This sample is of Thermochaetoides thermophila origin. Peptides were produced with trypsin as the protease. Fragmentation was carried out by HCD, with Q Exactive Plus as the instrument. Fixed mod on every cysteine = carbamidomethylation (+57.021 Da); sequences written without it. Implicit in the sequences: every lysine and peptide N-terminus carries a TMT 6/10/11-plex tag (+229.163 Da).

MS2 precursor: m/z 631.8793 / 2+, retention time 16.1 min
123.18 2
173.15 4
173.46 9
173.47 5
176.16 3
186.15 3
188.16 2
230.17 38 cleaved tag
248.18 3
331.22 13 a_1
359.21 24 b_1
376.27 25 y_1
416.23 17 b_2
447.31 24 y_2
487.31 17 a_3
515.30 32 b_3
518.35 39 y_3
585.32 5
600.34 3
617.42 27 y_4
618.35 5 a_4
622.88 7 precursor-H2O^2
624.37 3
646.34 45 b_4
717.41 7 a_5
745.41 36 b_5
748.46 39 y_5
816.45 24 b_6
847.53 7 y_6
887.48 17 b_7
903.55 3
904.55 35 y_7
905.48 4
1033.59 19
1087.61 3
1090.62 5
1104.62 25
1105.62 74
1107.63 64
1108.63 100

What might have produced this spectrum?
EGVMVAAK (confident)

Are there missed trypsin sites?
None present.

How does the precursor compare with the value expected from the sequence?
The calculated m/z equals 631.8808; accordingly, the error equals -2.3 ppm.

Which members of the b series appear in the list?
b1, b2, b3, b4, b5, b6 and b7.

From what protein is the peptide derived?
40S ribosomal protein s10-like protein (CTHT_0002610, G0RZD8, Chaetomium thermophilum), residues 18 to 25.